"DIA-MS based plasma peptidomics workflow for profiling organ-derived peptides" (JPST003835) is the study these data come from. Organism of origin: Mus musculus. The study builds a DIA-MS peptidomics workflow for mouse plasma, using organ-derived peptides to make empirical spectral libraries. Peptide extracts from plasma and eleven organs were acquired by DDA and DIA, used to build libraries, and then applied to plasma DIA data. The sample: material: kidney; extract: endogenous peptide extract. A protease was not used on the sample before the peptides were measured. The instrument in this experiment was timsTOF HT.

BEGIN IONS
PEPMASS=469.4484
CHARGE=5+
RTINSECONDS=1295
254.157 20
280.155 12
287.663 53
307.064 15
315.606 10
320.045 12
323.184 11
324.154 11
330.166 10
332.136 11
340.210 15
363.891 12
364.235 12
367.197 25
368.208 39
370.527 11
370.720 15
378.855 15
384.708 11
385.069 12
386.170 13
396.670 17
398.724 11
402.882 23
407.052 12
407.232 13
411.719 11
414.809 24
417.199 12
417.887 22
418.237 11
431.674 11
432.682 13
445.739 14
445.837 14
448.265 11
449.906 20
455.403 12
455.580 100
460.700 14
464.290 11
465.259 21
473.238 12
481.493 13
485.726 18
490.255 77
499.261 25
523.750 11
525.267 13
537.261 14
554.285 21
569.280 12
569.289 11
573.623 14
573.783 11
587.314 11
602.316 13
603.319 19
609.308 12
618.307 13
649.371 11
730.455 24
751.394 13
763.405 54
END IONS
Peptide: TMRYKALDPRNPHNDRFVL
Estimated probability: 0.90
Formula: C103H163N33O28S; Mass error: -0.4 ppm; Protein's organism: Mus musculus; Measured neutral mass: 2342.206 Da; Residues whose order the peaks leave open: T1-A6, L7-D8, P9-N11, P12-H13, D15-L19
Fragment annotation: b6-H2O(2+) (367.197); internal RYK (448.265); y11(3+) (455.580); internal PRNP (465.259); b8(2+) (490.255); y8(2+) (499.261); internal PRNPH (602.316); y5 (649.371); b6 (751.394); y6 (763.405)